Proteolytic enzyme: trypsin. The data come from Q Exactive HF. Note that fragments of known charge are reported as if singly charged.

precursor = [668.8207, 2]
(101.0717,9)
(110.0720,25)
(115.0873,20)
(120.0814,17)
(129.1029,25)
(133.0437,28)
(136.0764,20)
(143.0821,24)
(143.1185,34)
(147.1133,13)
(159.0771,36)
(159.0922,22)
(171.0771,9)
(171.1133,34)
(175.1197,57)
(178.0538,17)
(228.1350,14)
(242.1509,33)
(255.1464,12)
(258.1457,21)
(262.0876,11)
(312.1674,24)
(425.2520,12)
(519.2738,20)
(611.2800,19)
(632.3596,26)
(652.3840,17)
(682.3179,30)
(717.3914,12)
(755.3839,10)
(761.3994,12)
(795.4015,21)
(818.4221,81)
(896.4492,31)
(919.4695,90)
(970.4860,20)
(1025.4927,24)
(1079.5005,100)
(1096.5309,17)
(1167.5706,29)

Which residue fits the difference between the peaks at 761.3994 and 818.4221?
The step is 57.0227; glycine (G) has residue mass 57.0215 and matches it.

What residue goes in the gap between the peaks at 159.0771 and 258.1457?
Gap of 99.0686 observed, consistent with residue mass 99.0684 for valine (V).

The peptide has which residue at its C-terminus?
Arginine, R.

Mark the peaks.
y1 = 175.1197 | y4 = 519.2738 | y5 = 632.3596 | y6 = 761.3994 | y7 = 818.4221 | y8 = 919.4695 | y9 = 1079.5005 | b2 = 159.0771 | b3 = 258.1457 | int(C(+57.02)T) = 262.0876 | imm. C(cam) = 133.0437

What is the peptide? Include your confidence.
TGVC(+57.02)TGELC(+57.02)ALR [near certain, 99%]

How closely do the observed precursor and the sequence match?
Expected m/z 668.8210; deviation -0.5 ppm.

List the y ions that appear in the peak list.
y1, y4, y5, y6, y7, y8 and y9.

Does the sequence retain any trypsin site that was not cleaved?
No.